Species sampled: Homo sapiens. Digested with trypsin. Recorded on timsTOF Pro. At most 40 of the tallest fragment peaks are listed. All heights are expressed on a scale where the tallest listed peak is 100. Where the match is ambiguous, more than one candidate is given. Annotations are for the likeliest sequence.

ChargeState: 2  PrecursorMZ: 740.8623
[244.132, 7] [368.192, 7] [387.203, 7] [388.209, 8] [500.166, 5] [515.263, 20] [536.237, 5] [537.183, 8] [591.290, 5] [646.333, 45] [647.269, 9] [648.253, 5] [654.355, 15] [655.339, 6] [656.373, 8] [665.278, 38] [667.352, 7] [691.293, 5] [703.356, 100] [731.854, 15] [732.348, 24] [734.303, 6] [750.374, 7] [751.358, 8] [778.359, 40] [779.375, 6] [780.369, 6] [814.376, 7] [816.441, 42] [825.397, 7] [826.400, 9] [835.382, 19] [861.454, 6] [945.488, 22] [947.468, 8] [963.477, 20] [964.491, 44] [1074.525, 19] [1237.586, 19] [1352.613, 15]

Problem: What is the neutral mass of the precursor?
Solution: The m/z less the proton mass (1.00728), all multiplied by 2, is 1479.710 Da.

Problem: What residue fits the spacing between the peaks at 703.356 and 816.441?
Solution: Difference 113.085, in line with leucine or isoleucine (L/I) (residue mass 113.084).

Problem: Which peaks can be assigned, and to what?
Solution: y5+ = 646.333, y6+ = 703.356, y7+ = 816.441, y8+ = 945.488, y9+ = 1074.525, y10+ = 1237.586, y11+ = 1352.613, b2+ = 244.132, b4+ = 536.237, b5+ = 665.278, b6+ = 778.359, b7+ = 835.382, b5-H2O+ = 647.269, b5-NH3+ = 648.253, p-H2O++ = 731.854, p-NH3++ = 732.348, internal DYEE = 537.183

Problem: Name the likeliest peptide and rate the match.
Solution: KDYEEIGPSIC(+71.04)R (99%)

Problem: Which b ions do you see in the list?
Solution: b2, b4, b5, b6 and b7.